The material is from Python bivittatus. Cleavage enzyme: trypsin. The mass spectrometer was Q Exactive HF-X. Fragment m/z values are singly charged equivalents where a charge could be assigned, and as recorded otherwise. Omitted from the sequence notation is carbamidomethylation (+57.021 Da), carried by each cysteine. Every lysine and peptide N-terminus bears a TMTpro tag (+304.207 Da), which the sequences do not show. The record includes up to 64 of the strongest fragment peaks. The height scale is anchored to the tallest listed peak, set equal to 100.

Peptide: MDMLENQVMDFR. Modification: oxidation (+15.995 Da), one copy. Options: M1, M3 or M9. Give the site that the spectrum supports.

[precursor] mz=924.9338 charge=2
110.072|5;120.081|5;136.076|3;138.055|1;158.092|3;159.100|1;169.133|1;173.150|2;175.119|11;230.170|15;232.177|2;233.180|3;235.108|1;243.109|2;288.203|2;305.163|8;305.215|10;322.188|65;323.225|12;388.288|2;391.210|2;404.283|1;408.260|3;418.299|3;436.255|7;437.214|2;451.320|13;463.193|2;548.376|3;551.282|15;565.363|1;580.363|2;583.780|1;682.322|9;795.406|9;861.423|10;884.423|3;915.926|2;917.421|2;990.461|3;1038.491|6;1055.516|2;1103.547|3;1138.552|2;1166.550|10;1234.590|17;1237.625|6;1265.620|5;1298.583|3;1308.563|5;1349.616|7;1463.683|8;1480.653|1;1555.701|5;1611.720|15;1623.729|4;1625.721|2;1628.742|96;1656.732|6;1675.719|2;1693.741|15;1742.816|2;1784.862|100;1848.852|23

The observation of b3 at 682.322, b4 at 795.406 and b7 at 1166.550 is consistent with M9 and inconsistent with M3. For b2 at 551.282, b4 at 795.406 and b7 at 1166.550, M9 gives a match and placement on M1 gives none. M9 bears the modification, and the peptide is MDMLENQVM(ox)DFR.

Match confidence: very high
Assignments: y2 322.188, precursor 1848.852, y10-CH4SO 1234.590, b2 551.282, y1 175.119, whole tag 305.215, b7 1166.550, y7-CH4SO 861.423, b4 795.406, b3 682.322, b10-CH4SO 1463.683, y2-NH3 305.163, y11-CH4SO 1349.616, b1 436.255, a8 1237.625, b6 1038.491, b11-H2O 1656.732, imm(F) 120.081, b8 1265.620, y9-CH4SO 1103.547, a1 408.260, y8-CH4SO 990.461, y1-NH3 158.092, y10 1298.583, a7 1138.552, y3 437.214, precursor-H2O++ 915.926